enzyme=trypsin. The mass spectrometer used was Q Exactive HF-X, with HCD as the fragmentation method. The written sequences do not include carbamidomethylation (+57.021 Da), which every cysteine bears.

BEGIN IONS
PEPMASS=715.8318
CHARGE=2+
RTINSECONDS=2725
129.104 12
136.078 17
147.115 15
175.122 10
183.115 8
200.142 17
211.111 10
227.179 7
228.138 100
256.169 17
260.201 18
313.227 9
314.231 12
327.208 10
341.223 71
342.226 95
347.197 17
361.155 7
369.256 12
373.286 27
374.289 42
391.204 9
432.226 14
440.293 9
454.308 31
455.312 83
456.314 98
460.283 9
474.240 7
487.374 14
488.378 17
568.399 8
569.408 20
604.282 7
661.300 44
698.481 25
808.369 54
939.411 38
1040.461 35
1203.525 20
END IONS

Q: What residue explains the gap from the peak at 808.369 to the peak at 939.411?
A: Gap of 131.042 observed, consistent with residue mass 131.040 for methionine (M).

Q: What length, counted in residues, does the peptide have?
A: 12 residues in total.

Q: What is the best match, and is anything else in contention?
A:
1) LNYTMFGGDQER 99%

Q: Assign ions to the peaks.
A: 136.078 is immonium Y; 175.122 is y1; 200.142 is a2; 211.111 is b2-NH3; 228.138 is b2; 391.204 is b3; 432.226 is y3; 474.240 is b4-H2O; 604.282 is y5; 661.300 is y6; 808.369 is y7; 939.411 is y8; 1040.461 is y9; 1203.525 is y10

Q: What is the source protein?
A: cysteine desulfurase (CNY62_09945, A0A1D2JWW4, Brochothrix thermosphacta), residues 220 to 231 (not unique: other genes encoding it, 1).

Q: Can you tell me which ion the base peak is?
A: The peak at m/z 228.138 is the ion b2, which here means the first 2 residues (LN), charge 1+.